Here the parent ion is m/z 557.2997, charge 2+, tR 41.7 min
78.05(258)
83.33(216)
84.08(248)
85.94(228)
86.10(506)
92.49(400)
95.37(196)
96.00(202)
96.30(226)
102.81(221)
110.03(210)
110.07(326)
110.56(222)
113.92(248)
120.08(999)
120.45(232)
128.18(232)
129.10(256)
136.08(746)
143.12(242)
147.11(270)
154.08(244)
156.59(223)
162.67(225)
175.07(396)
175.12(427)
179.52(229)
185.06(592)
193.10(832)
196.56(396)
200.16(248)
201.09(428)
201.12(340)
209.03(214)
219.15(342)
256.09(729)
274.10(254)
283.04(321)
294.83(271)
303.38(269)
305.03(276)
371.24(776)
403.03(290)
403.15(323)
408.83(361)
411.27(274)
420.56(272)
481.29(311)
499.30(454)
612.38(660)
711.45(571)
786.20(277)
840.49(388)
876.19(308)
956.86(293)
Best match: DSAEVIQPVR, 99%
Formula: C47H80N14O17 | Monoisotopic mass: 1112.5826 Da | Precursor error: +2.0 ppm | Bonds covered: 6 of 9 | From protein: Ketimine reductase mu-crystallin (CRYM, A0A671WTW6) | Protein positions: 37-46 | Protein's organism: Sparus aurata
Peak identities:
  371.24 y3
  256.09 b3-H2O
  612.38 y5
  185.06 b2-H2O
  711.45 y6
  86.10 imm L/I
  499.30 y4
  175.12 y1
  175.07 a2
  840.49 y7
  403.15 b4
  481.29 y4-H2O
  274.10 b3

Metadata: Sample source (organism): Sparus aurata. The sample: material: liver; trial: net handling; time: 45 days. The protease here was trypsin. The instrument used was Q Exactive.